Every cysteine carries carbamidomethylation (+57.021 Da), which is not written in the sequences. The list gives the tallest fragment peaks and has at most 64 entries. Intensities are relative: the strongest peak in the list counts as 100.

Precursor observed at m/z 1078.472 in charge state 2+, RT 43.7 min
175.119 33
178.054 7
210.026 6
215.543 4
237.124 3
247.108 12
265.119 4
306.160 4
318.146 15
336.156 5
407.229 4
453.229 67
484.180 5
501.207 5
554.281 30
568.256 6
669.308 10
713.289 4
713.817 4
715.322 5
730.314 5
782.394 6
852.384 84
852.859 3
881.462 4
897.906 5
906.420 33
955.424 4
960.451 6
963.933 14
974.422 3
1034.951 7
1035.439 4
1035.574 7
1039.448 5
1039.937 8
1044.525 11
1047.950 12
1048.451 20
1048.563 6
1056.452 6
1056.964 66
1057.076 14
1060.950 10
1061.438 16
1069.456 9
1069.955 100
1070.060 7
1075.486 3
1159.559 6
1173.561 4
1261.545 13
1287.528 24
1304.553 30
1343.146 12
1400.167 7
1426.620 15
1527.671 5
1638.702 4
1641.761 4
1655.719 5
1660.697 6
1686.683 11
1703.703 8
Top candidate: [Carbamyl]-GEDRQTPFTNDHFDFMR
Estimated confidence: 70%
Observed mass: 2154.929 Da
Peak identities: {"y1+": 175.119, "y2+": 306.160, "y3+": 453.229, "b4-NH3+": 484.180, "b4+": 501.207, "y4+": 568.256, "b6-NH3+": 713.289, "y11++": 713.817, "y5+": 715.322, "b6+": 730.314, "y6+": 852.384, "y14-NH3++": 897.906, "y14++": 906.420, "y15-NH3++": 955.424, "y15++": 963.933, "parent-H2O++": 1069.456, "parent-NH3++": 1069.955, "b9+": 1075.486, "b11-NH3+": 1287.528, "b11+": 1304.553, "y11+": 1426.620, "y12+": 1527.671, "y13-NH3+": 1638.702, "y13+": 1655.719, "b14-NH3+": 1686.683, "b14+": 1703.703}

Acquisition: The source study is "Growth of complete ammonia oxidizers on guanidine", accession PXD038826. The sample analysed here came from Candidatus Nitrospira inopinata. Enzyme: trypsin. The fragmentation method was HCD, and the measurements were made on Q Exactive HF.